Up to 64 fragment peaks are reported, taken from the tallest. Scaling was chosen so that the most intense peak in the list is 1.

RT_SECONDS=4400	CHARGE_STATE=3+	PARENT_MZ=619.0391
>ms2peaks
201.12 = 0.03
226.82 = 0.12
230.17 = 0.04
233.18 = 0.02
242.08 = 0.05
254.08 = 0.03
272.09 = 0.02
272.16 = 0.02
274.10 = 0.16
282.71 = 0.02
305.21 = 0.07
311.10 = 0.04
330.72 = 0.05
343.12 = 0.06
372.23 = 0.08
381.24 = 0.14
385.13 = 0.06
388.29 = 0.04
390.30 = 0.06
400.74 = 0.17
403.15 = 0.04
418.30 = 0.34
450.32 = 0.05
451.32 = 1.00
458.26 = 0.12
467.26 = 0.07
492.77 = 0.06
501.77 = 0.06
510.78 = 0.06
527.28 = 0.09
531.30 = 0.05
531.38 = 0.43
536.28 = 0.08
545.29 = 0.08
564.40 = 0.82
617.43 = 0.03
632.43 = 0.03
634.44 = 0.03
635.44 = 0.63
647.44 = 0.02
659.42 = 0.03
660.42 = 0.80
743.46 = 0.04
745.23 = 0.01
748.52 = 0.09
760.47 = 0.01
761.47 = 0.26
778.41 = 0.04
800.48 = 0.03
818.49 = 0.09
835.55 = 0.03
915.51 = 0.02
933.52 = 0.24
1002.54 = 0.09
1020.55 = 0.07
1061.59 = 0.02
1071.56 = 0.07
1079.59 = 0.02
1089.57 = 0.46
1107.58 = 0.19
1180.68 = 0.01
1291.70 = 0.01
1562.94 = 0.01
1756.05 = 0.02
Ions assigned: y1 (451.32), y2 (564.40), y2(2+) (282.71), y3 (635.44), y4 (748.52), y5 (835.55), b1 (418.30), b2 (531.38), b3 (660.42), b4 (761.47), b5 (818.49), b6 (933.52), b7 (1020.55), b8 (1107.58), b10 (1291.70), y3-H2O (617.43), b4-H2O (743.46), b5-H2O (800.48), b6-H2O (915.51), b7-H2O (1002.54), b8-H2O (1089.57), a1 (390.30), a3 (632.43), a8 (1079.59), internal SL (201.12), internal SLA (272.16), internal TGD (274.10), internal ETGD (403.15), whole tag (305.21)
Match: (+304.21)-IIETGDSSLALK(+304.21)
How sure: 99%
Competing matches: none in contention
Mods: a TMTpro tag on the N-terminus and a TMTpro tag on K12 | Chemical formula: C70[13C]14H145N15[15N]4O26 | Theoretical neutral mass: 1854.0959 Da | Error: -0.2 ppm | Intensity explained: 76% | Bond coverage: 11 of 11 | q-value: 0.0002 | Protein match: Iron-regulated ABC transporter ATPase subunit SufC (sufC, Q6MRA5) | Protein's organism: Bdellovibrio bacteriovorus | Order taken from the database: none

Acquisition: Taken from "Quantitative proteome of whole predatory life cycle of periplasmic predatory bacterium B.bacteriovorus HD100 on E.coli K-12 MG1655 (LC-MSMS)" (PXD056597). Organism: Bdellovibrio bacteriovorus HD100. The peptides result from digestion with trypsin. The mass spectrometer was Orbitrap Fusion Lumos.